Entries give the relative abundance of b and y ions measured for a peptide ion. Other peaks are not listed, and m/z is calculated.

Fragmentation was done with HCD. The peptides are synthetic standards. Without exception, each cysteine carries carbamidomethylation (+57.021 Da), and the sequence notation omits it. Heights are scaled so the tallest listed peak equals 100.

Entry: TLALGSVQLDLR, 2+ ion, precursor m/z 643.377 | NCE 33
[175.119 27.9] = y1+
[215.139 7.1] = b2+
[286.176 4.9] = b3+
[399.260 1.1] = b4+
[403.230 12.9] = y3+
[456.282 1.2] = b5+
[642.382 16.4] = b7+
[644.373 100.0] = y5+
[1111.636 1.8] = b11+

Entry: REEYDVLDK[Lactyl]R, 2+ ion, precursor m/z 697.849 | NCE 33
[175.119 26.5] = y1+
[286.151 2.4] = b2+
[375.235 100.0] = y2+
[409.224 3.3] = y6++
[415.194 4.9] = b3+
[490.262 1.7] = y3+
[578.257 1.5] = b4+
[693.284 26.3] = b5+
[702.414 14.6] = y5+
[792.352 5.1] = b6+
[817.441 2.0] = y6+
[905.436 5.7] = b7+
[980.505 6.0] = y7+
[1020.463 78.6] = b8+
[1109.547 4.7] = y8+
[1220.579 3.6] = b9+
[1238.590 7.6] = y9+

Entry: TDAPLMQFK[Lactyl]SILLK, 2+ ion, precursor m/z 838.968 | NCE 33
[147.113 25.5] = y1+
[217.082 78.9] = b2+
[260.197 25.4] = y2+
[288.119 26.7] = b3+
[373.281 26.6] = y3+
[385.172 20.1] = b4+
[486.365 10.7] = y4+
[498.256 16.6] = b5+
[573.397 27.1] = y5+
[590.344 6.1] = y9++
[629.296 5.5] = b6+
[695.412 43.1] = y11++
[730.931 5.7] = y12++
[757.355 3.8] = b7+
[773.513 24.9] = y6+
[920.582 57.7] = y7+
[1048.640 53.8] = y8+
[1179.681 100.0] = y9+
[1292.765 33.8] = y10+
[1389.817 31.1] = y11+
[1460.854 4.3] = y12+

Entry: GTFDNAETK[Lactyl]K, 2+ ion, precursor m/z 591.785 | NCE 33
[147.113 46.6] = y1+
[159.076 45.5] = b2+
[347.229 64.8] = y2+
[448.277 100.0] = y3+
[577.319 46.5] = y4+
[648.356 60.2] = y5+
[762.399 38.8] = y6+
[836.342 19.0] = b8+
[877.426 73.4] = y7+
[1024.495 22.7] = y8+

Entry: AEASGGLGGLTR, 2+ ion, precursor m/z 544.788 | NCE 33
[175.119 48.9] = y1+
[201.087 100.0] = b2+
[272.124 15.3] = b3+
[276.167 5.3] = y2+
[359.156 2.5] = b4+
[389.251 12.4] = y3+
[446.272 10.9] = y4+
[473.199 2.1] = b6+
[503.294 52.7] = y5+
[509.270 6.5] = y11++
[616.378 7.0] = y6+
[673.399 13.8] = y7+
[730.421 31.7] = y8+
[817.453 33.9] = y9+
[888.490 28.3] = y10+

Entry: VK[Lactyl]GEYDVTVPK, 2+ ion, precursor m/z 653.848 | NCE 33
[147.113 11.4] = y1+
[244.166 100.0] = y2+
[300.192 34.1] = b2+
[343.234 9.3] = y3+
[357.213 9.3] = b3+
[444.282 9.5] = y4+
[486.256 6.1] = b4+
[543.350 7.9] = y5+
[604.314 12.7] = y10++
[649.319 2.6] = b5+
[658.377 4.7] = y6+
[764.346 17.1] = b6+
[821.440 10.7] = y7+
[863.415 2.3] = b7+
[950.483 9.6] = y8+
[964.462 4.7] = b8+
[1007.504 63.3] = y9+
[1063.531 0.7] = b9+
[1207.620 7.3] = y10+

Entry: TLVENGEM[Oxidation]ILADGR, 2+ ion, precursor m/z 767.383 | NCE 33
[175.119 24.2] = y1+
[215.139 100.0] = b2+
[232.140 58.3] = y2+
[314.207 16.5] = b3+
[347.167 21.6] = y3+
[418.204 37.5] = y4+
[443.250 4.7] = b4+
[531.289 37.5] = y5+
[546.261 2.7] = y10++
[644.373 16.9] = y6+
[660.317 3.0] = y12++
[791.408 16.6] = y7+
[920.451 8.8] = y8+
[977.472 30.2] = y9+
[1091.515 37.9] = y10+
[1220.558 43.1] = y11+
[1302.625 5.3] = b12+
[1319.626 20.1] = y12+

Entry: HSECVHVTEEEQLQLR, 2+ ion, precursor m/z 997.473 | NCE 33
[175.119 49.3] = y1+
[225.098 39.5] = b2+
[514.171 18.7] = b4+
[613.240 36.9] = b5+
[657.404 21.7] = y5+
[750.299 14.5] = b6+
[849.367 24.7] = b7+
[928.944 20.0] = y15++
[1044.532 16.8] = y8+
[1145.580 100.0] = y9+
[1244.648 51.9] = y10+
[1381.707 69.8] = y11+